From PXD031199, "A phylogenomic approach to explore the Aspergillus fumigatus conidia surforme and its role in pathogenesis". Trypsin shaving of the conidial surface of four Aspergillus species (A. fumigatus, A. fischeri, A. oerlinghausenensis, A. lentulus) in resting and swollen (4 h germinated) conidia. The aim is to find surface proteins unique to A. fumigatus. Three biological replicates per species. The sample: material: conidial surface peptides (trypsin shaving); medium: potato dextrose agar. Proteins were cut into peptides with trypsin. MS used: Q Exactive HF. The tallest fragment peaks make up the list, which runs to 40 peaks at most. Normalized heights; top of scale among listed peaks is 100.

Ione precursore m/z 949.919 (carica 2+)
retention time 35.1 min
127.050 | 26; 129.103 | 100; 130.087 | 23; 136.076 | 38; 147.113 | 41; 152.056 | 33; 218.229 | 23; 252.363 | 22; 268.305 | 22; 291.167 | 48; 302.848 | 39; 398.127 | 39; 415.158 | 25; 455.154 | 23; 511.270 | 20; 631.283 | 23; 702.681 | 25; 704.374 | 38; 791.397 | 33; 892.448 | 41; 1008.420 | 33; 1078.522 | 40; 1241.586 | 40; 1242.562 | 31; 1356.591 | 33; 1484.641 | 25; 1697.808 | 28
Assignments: 147.113 [y1], 291.167 [y3], 704.374 [y6], 791.397 [y7], 892.448 [y8], 1078.522 [y9], 1241.586 [y10], 1356.591 [y11], 415.158 [b5], 129.103 [y1-H2O], 130.087 [y1-NH3], 398.127 [b5-NH3], 455.154 [b6-NH3], 136.076 [immonium Y]
Candidate: GDAGNGADYWTSRQEGSK
Est. probability: 99%
Could also be: none close
Modifications: none
Elemental formula: C78H115N25O31
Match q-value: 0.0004
Measured neutral mass: 1897.823 Da
Order not shown by the fragments: G1-N5, G6-A7, R13-E15, G16-S17